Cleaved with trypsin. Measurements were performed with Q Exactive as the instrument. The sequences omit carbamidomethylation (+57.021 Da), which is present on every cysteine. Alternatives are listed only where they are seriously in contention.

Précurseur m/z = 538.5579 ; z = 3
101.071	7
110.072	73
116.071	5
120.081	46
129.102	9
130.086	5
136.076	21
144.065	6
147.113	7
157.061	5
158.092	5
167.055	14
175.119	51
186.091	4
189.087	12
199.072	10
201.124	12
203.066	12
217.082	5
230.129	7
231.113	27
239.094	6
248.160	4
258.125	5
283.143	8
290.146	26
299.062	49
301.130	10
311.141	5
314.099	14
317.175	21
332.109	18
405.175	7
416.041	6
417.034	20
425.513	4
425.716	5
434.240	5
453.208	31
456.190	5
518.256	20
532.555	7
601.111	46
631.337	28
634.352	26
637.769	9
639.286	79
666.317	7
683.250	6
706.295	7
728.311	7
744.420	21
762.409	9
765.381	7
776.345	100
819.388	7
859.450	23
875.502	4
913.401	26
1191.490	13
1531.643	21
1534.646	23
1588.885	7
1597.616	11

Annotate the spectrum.
175.119 [y1], 290.146 [y2], 453.208 [y3], 639.286 [y4], 776.345 [y5], 913.401 [y6], 1191.490 [y8], 158.092 [y1-NH3], 311.141 [y4-H2O²⁺], 258.125 [b2-H2O], 683.250 [b5-H2O], 101.071 [a1], 532.555 [prec-H2O³⁺], 301.130 [internal YH], 110.072 [imm H], 120.081 [imm F], 136.076 [imm Y]

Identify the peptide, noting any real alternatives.
QFM(ox)DYHHWYDR
How sure: confident
Looks chimeric with: DTDLLLDDR (2+, m/z 538.27): 217.082 [b2], 332.109 [b3], 405.175 [y3], 518.256 [y4], 631.337 [y5], 744.420 [y6], 859.450 [y7]